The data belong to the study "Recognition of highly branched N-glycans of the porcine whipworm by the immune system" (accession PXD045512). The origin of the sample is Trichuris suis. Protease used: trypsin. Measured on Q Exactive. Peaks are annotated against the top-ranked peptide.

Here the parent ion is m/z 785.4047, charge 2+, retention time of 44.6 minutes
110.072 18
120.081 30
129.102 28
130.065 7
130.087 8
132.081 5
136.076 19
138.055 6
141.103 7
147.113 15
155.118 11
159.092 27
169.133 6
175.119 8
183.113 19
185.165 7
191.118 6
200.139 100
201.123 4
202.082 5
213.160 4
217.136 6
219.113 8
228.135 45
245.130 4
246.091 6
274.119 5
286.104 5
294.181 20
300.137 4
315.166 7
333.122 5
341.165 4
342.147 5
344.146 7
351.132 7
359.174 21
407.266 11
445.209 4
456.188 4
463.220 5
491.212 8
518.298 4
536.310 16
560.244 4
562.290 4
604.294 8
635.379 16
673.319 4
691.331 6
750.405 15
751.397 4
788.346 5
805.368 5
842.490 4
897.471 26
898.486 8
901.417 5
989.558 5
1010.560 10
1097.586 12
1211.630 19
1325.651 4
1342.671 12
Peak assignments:
  147.113 y1 +K
  294.181 y2 +F
  407.266 y3 +I
  536.310 y4 +E
  635.379 y5 +V
  750.405 y6 +D
  897.471 y7 +F
  1010.560 y8 +L
  1097.586 y9 +S
  1211.630 y10 +N
  1342.671 y11 +M
  228.135 b2 +NL
  359.174 b3 +M
  560.244 b5 +NS
  129.102 y1-H2O
  130.087 y1-NH3
  518.298 y4-H2O
  1325.651 y11-NH3
  341.165 b3-H2O
  342.147 b3-NH3
  456.188 b4-NH3
  200.139 a2
  183.113 internal SL-H2O
  201.123 internal SL
  202.082 internal NS
  217.136 internal LM-CO
  245.130 internal LM
  246.091 internal MN
  315.166 internal NSL
  333.122 internal MNS
  344.146 internal DVE
  463.220 internal SLFD
  491.212 internal FDVE
  120.081 F immonium
Top candidate: NLMNSLFDVEIFK
Confidence: 99%
Also possible: none
Formula: C72H112N16O21S; Theoretical neutral mass: 1568.7909 Da; Cleavages seen: 11 of 12; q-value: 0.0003; Protein match: Trifunctional enzyme subunit alpha, mitochondrial (M513_12654, A0A085N3Q2); Residues: 266-278; Protein's organism: Trichuris suis; Neutral mass: 1568.795 Da; Order taken from the database: N1-L2